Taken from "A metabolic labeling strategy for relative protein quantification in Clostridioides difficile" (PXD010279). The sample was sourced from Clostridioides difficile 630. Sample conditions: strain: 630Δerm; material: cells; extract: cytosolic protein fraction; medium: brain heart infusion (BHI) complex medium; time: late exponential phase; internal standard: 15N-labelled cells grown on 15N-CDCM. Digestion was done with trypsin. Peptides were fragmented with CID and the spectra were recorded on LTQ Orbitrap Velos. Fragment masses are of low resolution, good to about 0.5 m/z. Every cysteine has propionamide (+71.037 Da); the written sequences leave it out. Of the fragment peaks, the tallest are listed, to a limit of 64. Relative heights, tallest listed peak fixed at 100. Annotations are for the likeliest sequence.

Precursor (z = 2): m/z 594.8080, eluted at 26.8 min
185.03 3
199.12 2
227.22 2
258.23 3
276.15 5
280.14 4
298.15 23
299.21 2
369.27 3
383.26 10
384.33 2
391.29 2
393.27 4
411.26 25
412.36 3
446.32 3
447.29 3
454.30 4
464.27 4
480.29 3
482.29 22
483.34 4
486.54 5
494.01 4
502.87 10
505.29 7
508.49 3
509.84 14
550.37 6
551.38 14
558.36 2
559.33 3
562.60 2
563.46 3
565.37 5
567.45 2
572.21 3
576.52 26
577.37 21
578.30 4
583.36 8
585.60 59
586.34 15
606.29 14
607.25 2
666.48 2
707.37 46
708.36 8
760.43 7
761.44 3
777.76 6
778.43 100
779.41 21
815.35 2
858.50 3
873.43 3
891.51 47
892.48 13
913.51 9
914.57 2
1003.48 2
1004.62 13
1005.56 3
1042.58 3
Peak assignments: [(276.15, "y_2 +EK"), (391.29, "y_3 +N(deam)"), (505.29, "y_4 +N"), (606.29, "y_5 +T"), (707.37, "y_6 +T"), (778.43, "y_7 +A"), (891.51, "y_8 +I"), (446.32, "y_8++"), (1004.62, "y_9 +I"), (502.87, "y_9++"), (551.38, "y_10++ +P"), (298.15, "b_3 +SPI"), (411.26, "b_4 +I"), (482.29, "b_5 +A"), (583.36, "b_6 +T"), (913.51, "b_9 +TNN(deam)"), (1042.58, "b_10 +E"), (258.23, "y_2-H2O"), (760.43, "y_7-H2O"), (873.43, "y_8-H2O"), (280.14, "b_3-H2O"), (393.27, "b_4-H2O"), (464.27, "b_5-H2O"), (565.37, "b_6-H2O"), (666.48, "b_7-H2O"), (383.26, "a_4"), (454.30, "a_5"), (585.60, "precursor-H2O++"), (412.36, "b_4 13C"), (483.34, "b_5 13C"), (607.25, "y_5 13C"), (708.36, "y_6 13C"), (779.41, "y_7 13C"), (892.48, "y_8 13C"), (914.57, "b_9 13C"), (1005.56, "y_9 13C")]
Sequences that fit:
- SPIIATTNN(deam)EK [good, 90%]
- SPIIATTN(deam)NEK [speculative, 5%]
Same sequence; the site is what is uncertain.
Mods: deamidation on N9; Chemical formula: C50H85N13O20; Measured neutral mass: 1187.601 Da; Stretches of unproven order: none